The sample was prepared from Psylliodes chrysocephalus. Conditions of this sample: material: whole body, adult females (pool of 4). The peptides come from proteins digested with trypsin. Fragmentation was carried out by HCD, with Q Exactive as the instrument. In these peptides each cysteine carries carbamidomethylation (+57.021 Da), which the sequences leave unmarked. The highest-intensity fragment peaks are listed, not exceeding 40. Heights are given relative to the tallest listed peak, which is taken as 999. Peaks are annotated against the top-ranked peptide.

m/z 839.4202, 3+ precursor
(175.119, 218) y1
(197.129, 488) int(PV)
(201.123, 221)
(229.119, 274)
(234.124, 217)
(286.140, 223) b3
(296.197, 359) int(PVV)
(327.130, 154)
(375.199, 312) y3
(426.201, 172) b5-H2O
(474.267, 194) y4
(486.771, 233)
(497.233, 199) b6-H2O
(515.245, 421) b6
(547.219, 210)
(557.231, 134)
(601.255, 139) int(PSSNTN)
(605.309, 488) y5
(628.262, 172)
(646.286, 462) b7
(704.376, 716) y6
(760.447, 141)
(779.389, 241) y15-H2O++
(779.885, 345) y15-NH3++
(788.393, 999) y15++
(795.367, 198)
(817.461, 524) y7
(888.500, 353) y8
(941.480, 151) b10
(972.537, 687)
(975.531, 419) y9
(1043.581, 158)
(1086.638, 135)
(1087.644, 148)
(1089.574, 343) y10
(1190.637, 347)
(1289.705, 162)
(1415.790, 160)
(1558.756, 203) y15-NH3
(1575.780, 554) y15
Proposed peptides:
  VADASAMPVVPSSNTNSAIVMVAER	99%
Modified residues: none
Formula: C105H178N30O37S2
Precursor mass error: -0.9 ppm
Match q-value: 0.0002
Source protein: Glucose-methanol-choline oxidoreductase N-terminal domain-containing protein (PSYICH_LOCUS11051, A0A9P0GI01)
Protein positions: 574-598
Residues whose order the peaks leave open: V1-D3, A4-A6, P8-V10, P11-T15, A23-E24